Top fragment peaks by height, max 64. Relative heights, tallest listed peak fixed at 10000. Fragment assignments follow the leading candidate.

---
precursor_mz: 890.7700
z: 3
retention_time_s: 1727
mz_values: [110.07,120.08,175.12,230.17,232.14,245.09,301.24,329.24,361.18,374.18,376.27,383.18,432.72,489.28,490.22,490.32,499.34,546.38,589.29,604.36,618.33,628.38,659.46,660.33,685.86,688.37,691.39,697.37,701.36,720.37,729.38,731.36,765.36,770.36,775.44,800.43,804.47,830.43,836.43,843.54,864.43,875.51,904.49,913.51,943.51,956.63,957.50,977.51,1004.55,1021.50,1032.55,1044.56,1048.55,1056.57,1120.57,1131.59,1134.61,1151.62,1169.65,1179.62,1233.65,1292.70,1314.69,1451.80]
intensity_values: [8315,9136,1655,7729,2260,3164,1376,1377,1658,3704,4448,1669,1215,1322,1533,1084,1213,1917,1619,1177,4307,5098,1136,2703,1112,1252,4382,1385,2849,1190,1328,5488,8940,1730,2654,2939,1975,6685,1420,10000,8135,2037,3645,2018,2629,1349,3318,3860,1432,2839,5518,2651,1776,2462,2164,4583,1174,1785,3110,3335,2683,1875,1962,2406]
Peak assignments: imm(F) at 120.08, y1 at 175.12, intact tag at 230.17, y2 at 232.14, y3 at 361.18, b3 at 489.28, y4 at 490.22, y5 at 589.29, b4 at 618.33, y6 at 660.33, b5-CH4SO at 701.36, y7 at 731.36, b5 at 765.36, b6-CH4SO at 800.43, y8 at 830.43, a6 at 836.43, b6 at 864.43, b7-CH4SO at 913.51, y9 at 943.51, b7 at 977.51, y10 at 1044.56, b8 at 1048.55, y11 at 1131.59
Top hit: [+229.1629]-TASEM[+15.9949]VLADDNFSTIVAAVEEGR
Reliability: 99%
Modifications: a TMT 6/10/11-plex tag on the N-terminus and oxidation on M5
Matched intensity: 45%
Bond coverage: 17 of 22
Observed mass: 2669.288 Da
Order not shown by the fragments: T1-S3, D9-F12

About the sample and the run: The peptides result from digestion with trypsin. For these spectra the fragmentation method was HCD.